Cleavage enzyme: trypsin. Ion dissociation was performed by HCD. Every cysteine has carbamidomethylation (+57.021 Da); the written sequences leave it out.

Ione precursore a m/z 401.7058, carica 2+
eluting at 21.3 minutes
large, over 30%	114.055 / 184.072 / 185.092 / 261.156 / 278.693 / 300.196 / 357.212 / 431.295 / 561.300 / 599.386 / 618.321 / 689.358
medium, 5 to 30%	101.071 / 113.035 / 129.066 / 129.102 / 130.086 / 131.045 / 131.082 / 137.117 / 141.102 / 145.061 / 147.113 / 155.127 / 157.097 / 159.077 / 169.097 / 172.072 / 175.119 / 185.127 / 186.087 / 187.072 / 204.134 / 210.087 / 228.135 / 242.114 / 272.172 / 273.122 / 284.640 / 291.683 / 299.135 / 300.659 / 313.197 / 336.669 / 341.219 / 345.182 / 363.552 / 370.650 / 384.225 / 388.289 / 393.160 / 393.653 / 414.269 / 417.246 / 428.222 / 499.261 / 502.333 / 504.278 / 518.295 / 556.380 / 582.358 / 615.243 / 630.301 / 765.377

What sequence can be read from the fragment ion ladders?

For the precursor at m/z 401.7058 in charge state 2+, the neutral mass is 801.397 Da.

y series from the C-terminal end, starting value H2O + H+ (19.018):
y1 147.113: +128.095 = K
y2 204.134: +57.021 = G
y3 261.156: +57.022 = G
y(n) 417.246: +156.090 = maybe R, or G + V; order not shown
y(n) 504.278: +87.032 = S
y(n) 561.300: +57.022 = G
y(n) 618.321: +57.021 = G
y(n) 689.358: +71.037 = A
The last y ion falls 113.05 short of MH+, which corresponds to A with the terminal +42.01

In the b series, reading runs from the N-terminus and begins at a proton (1.007):
b1 114.055: +113.048 = A with the terminal +42.01
b2 185.092: +71.037 = A
b3 242.114: +57.022 = G
b4 299.135: +57.021 = G

Combined: (+42.01)-AAGGS[156.090 Da]GGK. These steps give only the mass of each gap.

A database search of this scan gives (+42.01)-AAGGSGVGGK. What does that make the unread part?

GV weighs 156.090, for the gap of 156.090.
The peptide's calculated mass is 801.398 Da.

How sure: confident
Assigned peaks:
mz,ion
114.055,b1+
129.102,y1-H2O+
130.086,y1-NH3+
147.113,y1+
157.097,a2+
185.092,b2+
186.087,int. AGG
204.134,y2+
242.114,b3+
261.156,y3+
273.122,int. AGGS
299.135,b4+
300.659,y8-H2O++
336.669,y9-NH3++
345.182,y9++
417.246,y5+
504.278,y6+
561.300,y7+
618.321,y8+
689.358,y9+